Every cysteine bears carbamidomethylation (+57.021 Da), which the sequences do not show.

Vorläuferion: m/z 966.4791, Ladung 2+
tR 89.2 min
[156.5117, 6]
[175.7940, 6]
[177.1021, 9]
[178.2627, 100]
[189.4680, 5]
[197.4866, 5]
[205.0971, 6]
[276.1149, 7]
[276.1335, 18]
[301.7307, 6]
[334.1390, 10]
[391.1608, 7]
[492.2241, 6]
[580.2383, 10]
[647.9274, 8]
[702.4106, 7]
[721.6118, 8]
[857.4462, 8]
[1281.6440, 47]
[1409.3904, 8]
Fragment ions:
ion	m/z
y7	702.4106
y12	1281.6440
b2	205.0971
b3	276.1335
a2	177.1021
int(AFD)	334.1390
int(PGFYD)	580.2383
Ranked matches:
1) GFAFDIPGFYDSGLLQGK (weak)

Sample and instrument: Sample conditions: organism: Papio (baboon). The peptides come from proteins digested with trypsin. For these measurements the instrument was Orbitrap Fusion Lumos and fragmentation was done by HCD.